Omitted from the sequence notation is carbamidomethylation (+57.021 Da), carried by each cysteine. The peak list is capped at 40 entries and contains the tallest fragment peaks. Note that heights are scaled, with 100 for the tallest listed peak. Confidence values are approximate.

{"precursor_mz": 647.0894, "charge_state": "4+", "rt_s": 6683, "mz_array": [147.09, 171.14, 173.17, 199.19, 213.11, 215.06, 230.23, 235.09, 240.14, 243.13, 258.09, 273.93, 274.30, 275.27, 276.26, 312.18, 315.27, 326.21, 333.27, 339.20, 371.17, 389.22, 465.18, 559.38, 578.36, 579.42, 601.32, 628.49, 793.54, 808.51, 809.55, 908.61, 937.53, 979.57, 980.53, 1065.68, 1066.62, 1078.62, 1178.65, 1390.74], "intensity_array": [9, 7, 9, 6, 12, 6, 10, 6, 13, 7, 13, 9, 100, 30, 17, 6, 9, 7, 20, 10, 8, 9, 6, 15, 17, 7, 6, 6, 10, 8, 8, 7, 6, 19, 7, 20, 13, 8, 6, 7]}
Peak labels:
y1 +K 147.09
y3 +LE 389.22
y5 +GL 559.38
y7 +FS 793.54
y8 +D 908.61
y9 +A 979.57
y10 +V 1078.62
b2 +(pyro)-QK 240.14
b4 +PQ 465.18
b5 +I 578.36
b7 +TE 808.51
b8 +E 937.53
b9 +Q 1065.68
b10 +L 1178.65
y2-H2O 258.09
y3-H2O 371.17
y6-H2O 628.49
b5 13C 579.42
y9 13C 980.53
b9 13C 1066.62
Peptide matches:
1. (pyro)-QKPQITEEQLETVVADFSGLLEK [99%]
Modifications: cyclisation to pyroglutamate on the N-terminus
Formula: C115H185N27O40
Monoisotopic mass: 2584.3272 Da
Explained intensity: 42%
Neutral mass: 2584.328 Da
Residues whose order the peaks leave open: Q1-K2, P3-Q4, T6-E7, E11-V13, F17-S18, G19-L20, L21-E22

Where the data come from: Peptides were produced with trypsin as the protease. Fragmentation by HCD. Fragments were measured at unit resolution, so match them within 0.5 m/z.